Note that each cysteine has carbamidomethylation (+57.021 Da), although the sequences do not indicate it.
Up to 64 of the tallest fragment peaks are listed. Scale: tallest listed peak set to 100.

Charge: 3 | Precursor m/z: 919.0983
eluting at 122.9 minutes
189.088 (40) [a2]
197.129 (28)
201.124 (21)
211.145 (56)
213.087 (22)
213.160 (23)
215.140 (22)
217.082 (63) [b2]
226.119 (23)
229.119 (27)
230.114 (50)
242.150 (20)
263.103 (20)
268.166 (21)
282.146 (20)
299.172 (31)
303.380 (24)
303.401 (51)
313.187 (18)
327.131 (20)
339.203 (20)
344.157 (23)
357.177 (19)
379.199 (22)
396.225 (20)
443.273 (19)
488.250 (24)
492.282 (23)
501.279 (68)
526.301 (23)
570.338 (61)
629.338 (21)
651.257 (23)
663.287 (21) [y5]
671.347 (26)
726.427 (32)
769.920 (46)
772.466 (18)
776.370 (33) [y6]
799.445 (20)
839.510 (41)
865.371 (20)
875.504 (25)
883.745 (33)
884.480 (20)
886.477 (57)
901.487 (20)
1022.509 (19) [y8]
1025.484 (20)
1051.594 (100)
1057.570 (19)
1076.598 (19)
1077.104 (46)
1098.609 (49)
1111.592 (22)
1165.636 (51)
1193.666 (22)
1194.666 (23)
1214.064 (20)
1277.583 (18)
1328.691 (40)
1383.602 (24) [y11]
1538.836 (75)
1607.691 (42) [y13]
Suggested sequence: SELDQTYVIVSHDMDFVLNVCDR
Posterior probability: 90%
Not ruled out: none
Chemical formula: C118H183N31O41S2; Monoisotopic mass: 2754.2629 Da; Precursor mass error: +3.7 ppm; Share of listed intensity explained: 12%; Bond coverage: 6 of 22; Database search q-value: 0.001; Precursor neutral mass: 2754.273 Da

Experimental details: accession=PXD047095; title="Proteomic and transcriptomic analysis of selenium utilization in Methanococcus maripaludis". Organism of origin: Methanococcus maripaludis. The study asks which genes and proteins of the methanogenic archaeon Methanococcus maripaludis respond to selenium supply. Five replicate cultures grown with selenite (culture 0) were serially passaged eight times in selenium-free medium (cultures 1 to 8), and the proteome and transcriptome of selenium-adequate and selenium-depleted cells were compared. Selenium sources and putative transporter mutants were further tested with a reporter strain. Experimental condition: strain: JJ (DSM 2067); genome: CP026606; material: cells; medium: McSe medium. Proteolytic enzyme: trypsin. Acquired on Q Exactive with HCD.